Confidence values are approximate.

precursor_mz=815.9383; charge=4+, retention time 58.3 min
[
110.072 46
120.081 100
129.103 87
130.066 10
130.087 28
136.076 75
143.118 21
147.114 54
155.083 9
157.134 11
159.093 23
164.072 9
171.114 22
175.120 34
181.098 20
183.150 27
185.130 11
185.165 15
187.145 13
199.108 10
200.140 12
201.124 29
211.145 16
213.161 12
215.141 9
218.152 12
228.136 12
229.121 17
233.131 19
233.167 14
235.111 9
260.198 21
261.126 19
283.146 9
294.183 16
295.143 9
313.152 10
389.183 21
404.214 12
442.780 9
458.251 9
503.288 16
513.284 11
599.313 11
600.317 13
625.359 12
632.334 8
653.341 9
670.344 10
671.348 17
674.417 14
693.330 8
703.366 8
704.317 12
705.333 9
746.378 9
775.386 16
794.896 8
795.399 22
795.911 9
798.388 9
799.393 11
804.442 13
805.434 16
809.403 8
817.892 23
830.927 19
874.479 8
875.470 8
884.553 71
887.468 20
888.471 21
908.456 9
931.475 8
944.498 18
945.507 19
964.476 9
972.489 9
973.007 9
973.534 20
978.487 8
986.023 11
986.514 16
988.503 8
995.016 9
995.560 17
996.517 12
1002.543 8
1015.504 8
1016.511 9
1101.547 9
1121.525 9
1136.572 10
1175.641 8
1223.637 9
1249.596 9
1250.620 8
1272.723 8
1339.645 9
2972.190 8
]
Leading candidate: LVYHSAPSSSGPLHGVALNTPYQPLSVIDLK (prob. 0.90)
Modifications: none; Chemical formula: C149H234N38O44; Calculated mass: 3259.7241 Da; Error: -0.0 ppm; Intensity explained: 39%; Order not fixed by the main ion series: L1-V2, Y3-H4, P7-A17, P21-Q23, P24-L25, S26-D29
What each peak is:
129.103	y1-H2O
136.076	Y immonium
884.553	y8
147.114	y1
110.072	H immonium
130.087	y1-NH3
260.198	y2
389.183	internal PYQ
887.468	b18²⁺
830.927	b17²⁺
944.498	b19²⁺
671.348	b6
986.514	b20-NH3²⁺
185.165	a2
674.417	y6
600.317	b5
213.161	b2
228.136	internal GVA
625.359	internal PLSVID
986.023	b20-H2O²⁺
513.284	b4
313.152	internal NTP
995.016	b20²⁺
442.780	y8²⁺
295.143	internal NTP-H2O
653.341	b6-H2O
1272.723	y11

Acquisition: Digestion protease: trypsin. Tandem mass spectra were obtained by HCD.